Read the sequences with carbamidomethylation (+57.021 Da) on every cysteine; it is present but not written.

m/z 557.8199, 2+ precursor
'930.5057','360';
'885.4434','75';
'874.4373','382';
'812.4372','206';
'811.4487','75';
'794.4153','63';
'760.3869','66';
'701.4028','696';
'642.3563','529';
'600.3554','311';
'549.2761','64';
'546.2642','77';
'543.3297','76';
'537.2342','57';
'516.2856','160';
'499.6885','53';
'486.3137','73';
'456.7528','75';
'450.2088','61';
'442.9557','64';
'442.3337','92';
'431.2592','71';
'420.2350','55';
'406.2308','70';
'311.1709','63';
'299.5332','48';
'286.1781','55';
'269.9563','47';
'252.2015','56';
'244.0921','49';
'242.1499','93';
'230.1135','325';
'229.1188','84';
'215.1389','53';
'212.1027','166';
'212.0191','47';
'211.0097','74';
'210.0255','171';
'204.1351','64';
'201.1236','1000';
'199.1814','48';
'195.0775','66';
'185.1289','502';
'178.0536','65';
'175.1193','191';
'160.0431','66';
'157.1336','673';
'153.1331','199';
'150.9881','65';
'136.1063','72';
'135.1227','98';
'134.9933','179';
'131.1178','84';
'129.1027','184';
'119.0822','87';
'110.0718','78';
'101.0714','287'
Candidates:
1. ALTQTGGPHVK[Label:13C(6)] | 0.99
Error: +1.3 ppm
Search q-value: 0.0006
Protein match: Filamin-A (Flna, Q8BTM8)
Neutral mass: 1113.625 Da
Identified fragments:
101.0714 → immonium Q
110.0718 → immonium H
135.1227 → y1-H2O
136.1063 → y1-NH3
153.1331 → y1
157.1336 → a2
185.1289 → b2
212.1027 → int. GGP
252.2015 → y2
286.1781 → b3
406.2308 → y8-H2O(2+)
456.7528 → y9-H2O(2+)
486.3137 → y4
543.3297 → y5
600.3554 → y6
701.4028 → y7
811.4487 → y8-H2O
812.4372 → y8-NH3
930.5057 → y9

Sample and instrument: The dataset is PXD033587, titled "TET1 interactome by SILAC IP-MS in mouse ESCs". In terms of species, the sample is from Mus musculus. enzyme=trypsin. Data were collected with HCD fragmentation on LTQ Orbitrap Velos.